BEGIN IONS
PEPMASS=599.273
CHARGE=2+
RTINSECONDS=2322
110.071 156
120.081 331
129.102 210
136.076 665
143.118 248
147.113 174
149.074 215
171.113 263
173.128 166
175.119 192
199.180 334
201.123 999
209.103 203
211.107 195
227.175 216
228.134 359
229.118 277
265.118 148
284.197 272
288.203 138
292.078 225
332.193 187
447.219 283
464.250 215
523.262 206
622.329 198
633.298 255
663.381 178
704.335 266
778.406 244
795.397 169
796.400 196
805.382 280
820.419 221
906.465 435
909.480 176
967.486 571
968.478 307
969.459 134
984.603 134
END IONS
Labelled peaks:
  175.12 y1+
  288.20 y2+
  663.38 y5+
  332.19 y5++
  778.41 y6+
  906.47 y7+
  292.08 b2+
  120.08 imm(F)
Peptide matches:
1) MC(+57.02)QDFVELR - near certain
Formula: C50H80N14O16S2
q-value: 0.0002
Observed mass: 1196.531 Da

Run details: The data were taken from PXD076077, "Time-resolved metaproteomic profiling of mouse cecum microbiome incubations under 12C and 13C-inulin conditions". Protease: trypsin. Which instrument and fragmentation? Orbitrap Fusion and HCD.